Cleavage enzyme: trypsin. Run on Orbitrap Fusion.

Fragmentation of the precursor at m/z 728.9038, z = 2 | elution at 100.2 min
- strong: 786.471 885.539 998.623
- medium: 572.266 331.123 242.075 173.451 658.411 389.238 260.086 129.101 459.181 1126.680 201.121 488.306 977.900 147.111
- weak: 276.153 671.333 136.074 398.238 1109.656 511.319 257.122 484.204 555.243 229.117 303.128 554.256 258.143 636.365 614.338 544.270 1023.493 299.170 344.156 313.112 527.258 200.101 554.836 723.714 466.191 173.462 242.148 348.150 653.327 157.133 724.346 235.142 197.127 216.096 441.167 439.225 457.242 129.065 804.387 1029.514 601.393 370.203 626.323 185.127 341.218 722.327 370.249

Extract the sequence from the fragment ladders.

The 2+ precursor ion, m/z 728.9038, has neutral mass 1455.793 Da.

Here is the y series, read from the C-terminus and starting from water plus a proton (19.018):
y1 147.111: +128.093 = K
y2 276.153: +129.042 = E
y3 389.238: +113.085 = L/I
y4 488.306: +99.068 = V
y5 601.393: +113.087 = L/I
y6 658.411: +57.018 = G
y ion 786.471: +128.060 = a gap that may be Q, or A + G (this step gives no order)
y ion 885.539: +99.068 = V
y ion 998.623: +113.084 = L/I
y ion 1126.680: +128.057 = Q
From the end of the y ladder to the whole peptide (MH+): 330.12 = a gap of unknown composition

Start at 1.007 (a proton) and follow the b series from the N-terminus:
b ion 260.086: +259.079 = a gap of unknown composition
b ion 331.123: +71.037 = A
b ion 459.181: +128.058 = Q
b ion 572.266: +113.085 = L/I
b ion 671.333: +99.067 = V

Result: [259.079 Da]AQLV[128.060 Da]GLVLEK, incomplete where a mass is shown. Any L could be I.

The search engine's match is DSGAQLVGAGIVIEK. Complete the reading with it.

DSG accounts for the 259.079 gap (calc. 259.080).
GA accounts for the 128.060 gap (calc. 128.059).
Calculated mass 1455.793 Da; observed 1455.793 Da.

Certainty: 99%
Assigned peaks:
129.07 GA internal
129.10 y1-18
147.11 y1
200.10 AQ internal
216.10 SGA internal
242.08 b3-18
242.15 QL internal
257.12 GAQ internal
258.14 y2-18
260.09 b3
276.15 y2
299.17 GAGI internal
303.13 a4
313.11 b4-18
331.12 b4
341.22 QLV internal
344.16 SGAQ internal
389.24 y3
398.24 QLVG internal
441.17 b5-18
459.18 b5
488.31 y4
544.27 a6
554.26 b6-18
554.84 y11-18^2+
555.24 b6-17
572.27 b6
601.39 y5
653.33 b7-18
658.41 y6
671.33 b7
786.47 y8
885.54 y9
998.62 y10
1109.66 y11-17
1126.68 y11